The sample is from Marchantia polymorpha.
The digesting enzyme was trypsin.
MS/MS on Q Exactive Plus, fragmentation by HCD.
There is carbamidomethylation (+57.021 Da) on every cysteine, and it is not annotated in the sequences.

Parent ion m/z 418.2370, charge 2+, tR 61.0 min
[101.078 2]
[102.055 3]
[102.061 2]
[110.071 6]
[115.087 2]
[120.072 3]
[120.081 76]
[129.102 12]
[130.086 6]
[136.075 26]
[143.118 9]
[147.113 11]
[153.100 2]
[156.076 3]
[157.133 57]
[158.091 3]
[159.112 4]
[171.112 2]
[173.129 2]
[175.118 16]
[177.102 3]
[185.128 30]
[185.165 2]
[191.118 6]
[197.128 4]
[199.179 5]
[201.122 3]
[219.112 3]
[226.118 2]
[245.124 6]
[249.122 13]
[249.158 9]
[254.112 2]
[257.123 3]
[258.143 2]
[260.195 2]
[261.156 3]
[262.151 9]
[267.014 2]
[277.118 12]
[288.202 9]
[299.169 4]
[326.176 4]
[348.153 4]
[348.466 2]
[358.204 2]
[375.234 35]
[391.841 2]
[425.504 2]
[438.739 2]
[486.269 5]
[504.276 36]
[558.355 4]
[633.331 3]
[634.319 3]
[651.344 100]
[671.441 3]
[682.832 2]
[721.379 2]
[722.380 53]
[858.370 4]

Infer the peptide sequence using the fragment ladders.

The precursor is at m/z 418.2370, its charge is 2+, and its neutral mass is 834.459 Da.

For the y series, read from the C-terminus and start from water plus a proton (19.018):
y1 175.118: +156.100 = R
y2 262.151: +87.033 = S
y3 375.234: +113.083 = L/I
y4 504.276: +129.042 = E
y5 651.344: +147.068 = F
y6 722.380: +71.036 = A
Remainder from the last y ion to MH+: 113.09 = L/I

The spectrum matches LAFEISR, whose calculated mass is 834.460 Da. The masses do not tell L from I, so that choice is not read from the ladders.

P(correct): 0.99
Annotated peaks: 102.055: immonium E, 120.081: immonium F, 157.133: a(2), 158.091: y(1)-NH3, 173.129: IS-CO internal, 175.118: y(1), 185.128: b(2), 191.118: AF-CO internal, 201.122: IS internal, 219.112: AF internal, 245.124: y(2)-NH3, 249.122: FE-CO internal, 262.151: y(2), 277.118: FE internal, 326.176: y(5)²⁺, 348.153: AFE internal, 358.204: y(3)-NH3, 375.234: y(3), 486.269: y(4)-H2O, 504.276: y(4), 633.331: y(5)-H2O, 634.319: y(5)-NH3, 651.344: y(5), 722.380: y(6)